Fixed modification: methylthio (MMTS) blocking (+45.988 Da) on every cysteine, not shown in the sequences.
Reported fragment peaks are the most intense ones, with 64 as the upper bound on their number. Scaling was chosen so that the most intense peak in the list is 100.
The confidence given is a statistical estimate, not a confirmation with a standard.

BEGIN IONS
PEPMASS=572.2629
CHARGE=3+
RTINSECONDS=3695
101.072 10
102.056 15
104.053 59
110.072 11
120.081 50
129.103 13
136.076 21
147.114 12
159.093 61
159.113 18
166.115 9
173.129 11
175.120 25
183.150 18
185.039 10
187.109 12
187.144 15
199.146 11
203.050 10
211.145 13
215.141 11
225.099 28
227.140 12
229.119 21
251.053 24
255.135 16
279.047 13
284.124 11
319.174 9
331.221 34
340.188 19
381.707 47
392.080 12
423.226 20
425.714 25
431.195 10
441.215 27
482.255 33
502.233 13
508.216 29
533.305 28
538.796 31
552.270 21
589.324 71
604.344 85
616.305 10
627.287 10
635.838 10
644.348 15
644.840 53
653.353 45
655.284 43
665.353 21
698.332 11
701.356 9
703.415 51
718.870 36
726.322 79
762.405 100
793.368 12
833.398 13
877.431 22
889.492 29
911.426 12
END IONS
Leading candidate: ECMQTLLGFEADRR
How sure: 99%
Could also be: n/a
Modified residues: only the fixed ones
Chemical formula: C70H115N21O23S3
Theoretical neutral mass: 1713.7637 Da
Intensity explained: 36%
Bond coverage: 9 of 13
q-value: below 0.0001
Residues whose order the peaks leave open: G8-D12
Peak labels:
101.07,Imm-Q
102.06,a1
104.05,Imm-M
120.08,Imm-F
166.12,y2++
175.12,y1
251.05,a2
279.05,b2
331.22,y2
392.08,b3-H2O
425.71,y7++
482.26,y8++
538.80,y9++
589.32,y10++
644.35,y11-H2O++
644.84,y11-NH3++
653.35,y11++
718.87,y12++
793.37,y13++
833.40,y7-NH3

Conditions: Species: Saccharomyces cerevisiae. Digestion enzyme: trypsin.